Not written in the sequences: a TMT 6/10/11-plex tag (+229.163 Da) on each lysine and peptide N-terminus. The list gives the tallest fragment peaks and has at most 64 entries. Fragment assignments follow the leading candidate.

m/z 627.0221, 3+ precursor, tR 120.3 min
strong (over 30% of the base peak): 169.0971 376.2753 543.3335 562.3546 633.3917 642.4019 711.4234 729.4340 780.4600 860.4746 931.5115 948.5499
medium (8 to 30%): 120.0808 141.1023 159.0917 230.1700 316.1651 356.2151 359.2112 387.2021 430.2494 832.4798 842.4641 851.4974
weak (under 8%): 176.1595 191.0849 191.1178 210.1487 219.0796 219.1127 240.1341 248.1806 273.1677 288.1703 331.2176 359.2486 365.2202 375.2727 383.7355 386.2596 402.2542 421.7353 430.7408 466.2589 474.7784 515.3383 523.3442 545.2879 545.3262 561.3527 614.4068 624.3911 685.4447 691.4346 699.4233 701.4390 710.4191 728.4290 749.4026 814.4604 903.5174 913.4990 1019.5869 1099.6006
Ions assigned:
- y1 +K, 376.2753
- y2 +W, 562.3546
- y3 +A, 633.3917
- y4 +F, 780.4600
- y5 +A, 851.4974
- y6 +P, 948.5499
- y6^2+, 474.7784
- y7 +A, 1019.5869
- b1 +E, 359.2112
- b2 +A, 430.2494
- b3 +L, 543.3335
- b4 +V, 642.4019
- b5 +S, 729.4340
- b6 +M, 860.4746
- b7 +A, 931.5115
- b9 +PA, 1099.6006
- y1-17, 359.2486
- y2-17, 545.3262
- y2-17^2+, 273.1677
- b4-18, 624.3911
- b5-18, 711.4234
- b6-18, 842.4641
- b7-18, 913.4990
- a1, 331.2176
- a2, 402.2542
- a3, 515.3383
- a4, 614.4068
- a5, 701.4390
- a6, 832.4798
- a7, 903.5174
- int(AP-28), 141.1023
- int(AP), 169.0971
- int(SM-28), 191.0849
- int(AF-28), 191.1178
- int(SM), 219.0796
- int(AF), 219.1127
- int(APA), 240.1341
- int(PAF), 316.1651
- int(APAF), 387.2021
- imm. F, 120.0808
- imm. W, 159.0917
- cleaved tag, 230.1700
Leading candidate: EALVSMAPAFAWK (very high, 99%)
Theoretical neutral mass: 1878.0479 Da
Error: -1.8 ppm
Bonds covered: 12 of 12
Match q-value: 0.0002
Protein: Proteasome-associated protein ECM29 homolog (CG8858, Q9V677)
Neutral mass: 1878.044 Da
Order not fixed by the main ion series: none

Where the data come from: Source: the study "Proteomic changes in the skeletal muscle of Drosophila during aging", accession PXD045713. Derived from Drosophila melanogaster. Conditions of this sample: run type: fraction series; strain: w1118; material: thorax (skeletal muscle), male; mixed conditions: age 1 week and 8 weeks; fraction: 13. Digest: trypsin. The instrument in this experiment was Orbitrap Fusion; ions were fragmented by HCD.